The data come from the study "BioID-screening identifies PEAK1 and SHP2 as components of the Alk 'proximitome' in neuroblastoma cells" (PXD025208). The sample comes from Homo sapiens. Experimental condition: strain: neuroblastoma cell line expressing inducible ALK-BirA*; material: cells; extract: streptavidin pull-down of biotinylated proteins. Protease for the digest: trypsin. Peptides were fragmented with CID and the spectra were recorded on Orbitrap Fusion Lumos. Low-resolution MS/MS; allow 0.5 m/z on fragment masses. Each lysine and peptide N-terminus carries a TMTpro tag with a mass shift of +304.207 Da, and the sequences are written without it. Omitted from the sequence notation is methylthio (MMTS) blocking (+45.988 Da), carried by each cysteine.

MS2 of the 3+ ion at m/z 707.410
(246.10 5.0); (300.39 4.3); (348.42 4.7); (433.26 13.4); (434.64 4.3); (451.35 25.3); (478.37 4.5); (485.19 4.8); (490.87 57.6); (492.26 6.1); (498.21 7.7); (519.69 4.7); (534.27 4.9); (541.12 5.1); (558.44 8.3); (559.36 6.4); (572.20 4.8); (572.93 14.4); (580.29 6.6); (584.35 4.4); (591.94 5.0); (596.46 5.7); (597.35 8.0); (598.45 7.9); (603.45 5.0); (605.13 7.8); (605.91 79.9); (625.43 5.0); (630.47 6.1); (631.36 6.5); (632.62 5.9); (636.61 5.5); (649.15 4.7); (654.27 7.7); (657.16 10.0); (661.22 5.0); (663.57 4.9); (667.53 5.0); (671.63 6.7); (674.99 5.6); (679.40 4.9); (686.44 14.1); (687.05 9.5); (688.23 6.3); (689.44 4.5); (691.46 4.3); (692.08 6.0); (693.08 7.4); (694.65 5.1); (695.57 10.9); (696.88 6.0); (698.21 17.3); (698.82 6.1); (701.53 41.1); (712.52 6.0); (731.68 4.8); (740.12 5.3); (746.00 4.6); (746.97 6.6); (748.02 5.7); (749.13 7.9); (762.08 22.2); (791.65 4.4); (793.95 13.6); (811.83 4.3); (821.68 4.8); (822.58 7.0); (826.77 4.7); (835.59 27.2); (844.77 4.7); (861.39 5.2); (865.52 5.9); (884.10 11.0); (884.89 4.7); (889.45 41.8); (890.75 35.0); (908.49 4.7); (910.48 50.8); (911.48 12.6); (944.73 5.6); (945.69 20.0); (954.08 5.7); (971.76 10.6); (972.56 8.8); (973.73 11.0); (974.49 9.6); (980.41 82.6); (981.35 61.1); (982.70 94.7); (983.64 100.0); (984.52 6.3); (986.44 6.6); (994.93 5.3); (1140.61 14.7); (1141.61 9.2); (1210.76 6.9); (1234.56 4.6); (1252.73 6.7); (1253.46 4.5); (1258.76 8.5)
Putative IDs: {"QKDTEPTNFK": 0.99}
Modifications: only the fixed ones
Calculated mass: 2119.2095 Da
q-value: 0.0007
From protein: Condensin complex subunit 2 (NCAPH, Q15003)
Position in protein: 143-152
Organism: Homo sapiens
Neutral mass: 2119.208 Da
Order not shown by the fragments: Q1-K2, T4-E5, P6-T7
Peak assignments:
451.35: y1
490.87: b3²⁺
605.91: b5²⁺
701.53: prec-H2O³⁺
712.52: y3
762.08: b8²⁺
835.59: b9²⁺ or y9-H2O²⁺
865.52: b2
910.48: y5
911.48: y5 iso1
1140.61: y7
1141.61: y7 iso1
1210.76: b5